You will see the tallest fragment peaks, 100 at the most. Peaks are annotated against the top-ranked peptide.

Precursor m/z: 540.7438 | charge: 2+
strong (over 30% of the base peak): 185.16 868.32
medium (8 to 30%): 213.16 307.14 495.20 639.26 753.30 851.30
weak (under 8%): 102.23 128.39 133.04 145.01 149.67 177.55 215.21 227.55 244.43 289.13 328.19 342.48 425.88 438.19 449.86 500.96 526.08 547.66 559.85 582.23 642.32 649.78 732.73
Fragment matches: y2+ +C[Carbamidomethyl]K at 307.14, y3+ +M at 438.19, y4+ +G at 495.20, y5+ +S at 582.23, y6+ +G at 639.26, y7+ +N at 753.30, y8+ +D at 868.32, b2+ +VI at 213.16, b3+ +D at 328.19, y2-H2O+ at 289.13, y8-NH3+ at 851.30, a2+ at 185.16, imm C(cam) at 133.04
Rank 1: VIDNGSGMC[Carbamidomethyl]K
ID confidence: very high
PTMs: carbamidomethylation on C9 | Elemental formula: C42H73N13O16S2 | Theoretical neutral mass: 1079.4740 Da | Precursor mass error: -0.8 ppm | Measured neutral mass: 1079.473 Da | Peptide ends: one end was not made by the enzyme

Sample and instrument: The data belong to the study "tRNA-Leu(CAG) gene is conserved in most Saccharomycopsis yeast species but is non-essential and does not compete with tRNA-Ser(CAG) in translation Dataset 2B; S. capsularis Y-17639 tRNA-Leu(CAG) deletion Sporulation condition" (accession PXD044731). Sample species: Saccharomycopsis capsularis. The sample: strain: NRRL Y-17639; genotype: tRNA-Leu(CAG) deletion; material: cells; treatment: sporulation condition; medium: YM agar; time: 24 days at 25 °C. For digestion, trypsin was used. What were the spectra measured on? Q Exactive. The software merged each recognised isotope cluster into one peak at charge 1.